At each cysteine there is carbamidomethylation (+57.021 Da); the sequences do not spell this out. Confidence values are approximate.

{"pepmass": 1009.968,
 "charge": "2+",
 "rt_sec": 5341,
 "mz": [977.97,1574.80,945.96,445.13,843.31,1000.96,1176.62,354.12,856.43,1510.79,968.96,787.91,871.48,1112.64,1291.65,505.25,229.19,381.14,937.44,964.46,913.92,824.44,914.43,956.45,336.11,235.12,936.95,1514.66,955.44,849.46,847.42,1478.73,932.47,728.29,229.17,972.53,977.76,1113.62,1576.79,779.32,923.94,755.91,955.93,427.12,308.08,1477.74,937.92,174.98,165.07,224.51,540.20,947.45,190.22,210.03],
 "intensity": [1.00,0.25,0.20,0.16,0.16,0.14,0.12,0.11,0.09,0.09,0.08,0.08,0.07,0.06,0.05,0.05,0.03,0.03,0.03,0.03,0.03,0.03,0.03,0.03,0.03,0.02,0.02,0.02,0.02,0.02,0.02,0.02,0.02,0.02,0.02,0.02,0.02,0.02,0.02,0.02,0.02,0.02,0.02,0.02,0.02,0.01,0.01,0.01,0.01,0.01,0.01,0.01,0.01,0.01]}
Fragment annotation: b_2 (308.08) | b_3-CH4SO (381.14) | b_3-H2O (427.12) | b_3 (445.13) | y_4 (505.25) | b_6 (728.29) | b_7-CH4SO (779.32) | y_14++ (787.91) | y_15-CH4SO++ (824.44) | b_7 (843.31) | y_15-H2O++ (847.42) | y_15++ (856.43) | y_7 (871.48) | y_8 (972.53) | prec-CH4SO++ (977.97) | prec-H2O++ (1000.96) | y_10 (1176.62) | y_11 (1291.65) | y_13 (1477.74) | y_13 isotope (1478.73) | y_14 (1574.80)
Candidate: M(ox)CHPSVDGFTPRLPM(ox)NK
Confidence in the match: very strong, 99%
Other contenders: none
Monoisotopic mass: 2017.9172 Da; Share of listed intensity explained: 68%; Cleavages seen: 8 of 16; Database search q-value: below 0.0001; Protein match: Carbamoyl-phosphate synthase [ammonia], mitochondrial (Cps1, Q8C196); Species: Mus musculus

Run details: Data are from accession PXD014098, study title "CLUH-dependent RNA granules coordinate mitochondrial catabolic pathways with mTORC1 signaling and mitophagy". The biological material was derived from Mus musculus. The protein sample was treated with trypsin for digestion. MS/MS on Q Exactive, fragmentation by HCD.